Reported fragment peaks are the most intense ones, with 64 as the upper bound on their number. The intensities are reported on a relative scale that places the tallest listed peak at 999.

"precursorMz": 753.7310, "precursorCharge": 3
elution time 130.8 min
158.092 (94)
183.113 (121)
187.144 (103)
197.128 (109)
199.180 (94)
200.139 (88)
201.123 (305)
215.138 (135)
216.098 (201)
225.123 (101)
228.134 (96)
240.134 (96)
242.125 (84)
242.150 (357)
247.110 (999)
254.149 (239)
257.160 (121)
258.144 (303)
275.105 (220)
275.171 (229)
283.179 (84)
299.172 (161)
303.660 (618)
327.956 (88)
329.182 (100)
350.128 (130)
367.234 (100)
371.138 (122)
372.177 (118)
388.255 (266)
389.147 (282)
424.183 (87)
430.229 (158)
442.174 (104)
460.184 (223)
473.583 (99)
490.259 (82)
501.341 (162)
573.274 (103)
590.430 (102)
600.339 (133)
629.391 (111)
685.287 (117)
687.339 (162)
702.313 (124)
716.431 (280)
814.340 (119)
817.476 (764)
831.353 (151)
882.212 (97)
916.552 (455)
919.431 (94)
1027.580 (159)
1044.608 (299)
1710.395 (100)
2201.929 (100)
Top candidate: C(+57.02)LN(+0.98)ALEELGTLQVTSQILQK
Conf.: 75%
Ion assignments:
158.092 (94) <?>
183.113 (121) <internal VT-H2O>
187.144 (103) <internal TL-CO>
197.128 (109) <internal TL-H2O>
199.180 (94) <?>
200.139 (88) <internal QV-CO>
201.123 (305) <internal VT>
215.138 (135) <internal TL>
216.098 (201) <internal SQ>
225.123 (101) <?>
228.134 (96) <internal QV>
240.134 (96) <?>
242.125 (84) <?>
242.150 (357) <internal LQ>
247.110 (999) <?>
254.149 (239) <?>
257.160 (121) <y2-H2O>
258.144 (303) <y2-NH3>
275.105 (220) <?>
275.171 (229) <y2>
283.179 (84) <?>
299.172 (161) <?>
303.660 (618) <?>
327.956 (88) <?>
329.182 (100) <internal QVT>
350.128 (130) <?>
367.234 (100) <?>
371.138 (122) <b3-H2O>
372.177 (118) <internal LEE>
388.255 (266) <y3>
389.147 (282) <b3>
424.183 (87) <?>
430.229 (158) <internal TSQI>
442.174 (104) <b4-H2O>
460.184 (223) <b4>
473.583 (99) <?>
490.259 (82) <?>
501.341 (162) <y4>
573.274 (103) <b5>
590.430 (102) <?>
600.339 (133) <?>
629.391 (111) <y5>
685.287 (117) <b6-NH3>
687.339 (162) <?>
702.313 (124) <b6>
716.431 (280) <y6>
814.340 (119) <b7-NH3>
817.476 (764) <y7>
831.353 (151) <b7>
882.212 (97) <?>
916.552 (455) <y8>
919.431 (94) <?>
1027.580 (159) <y9-NH3>
1044.608 (299) <y9>
1710.395 (100) <?>
2201.929 (100) <?>

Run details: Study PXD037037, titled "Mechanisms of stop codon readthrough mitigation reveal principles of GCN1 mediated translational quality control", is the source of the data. Species in the dataset: Caenorhabditis elegans and Homo sapiens. The digest was prepared with trypsin. The instrument was Q Exactive HF, and the fragmentation method was HCD.